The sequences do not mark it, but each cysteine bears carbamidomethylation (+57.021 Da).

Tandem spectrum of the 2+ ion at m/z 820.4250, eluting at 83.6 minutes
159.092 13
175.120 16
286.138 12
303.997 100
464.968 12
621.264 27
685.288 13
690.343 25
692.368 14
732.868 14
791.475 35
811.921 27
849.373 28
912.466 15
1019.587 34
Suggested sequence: YGREDLDVIGLSFR
Certainty: low
Other contenders: YGREDLDVLGLSFR - very low
Neutral mass: 1638.835 Da
Peak annotations for the first candidate: 791.48 -> y7, 1019.59 -> y9, 849.37 -> b7, 811.92 -> p-NH3++, 621.26 -> b5, 175.12 -> y1

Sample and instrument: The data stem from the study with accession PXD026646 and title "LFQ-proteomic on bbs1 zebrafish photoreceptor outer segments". organism=Danio rerio. Recorded for this sample: material: photoreceptor outer segments (retina); genotype: wild type sibling; time: adult, 5 months; extract: sucrose gradient enriched outer segments. Digestion of the proteins employed trypsin. Fragment spectra were generated by HCD and measured on Q Exactive HF.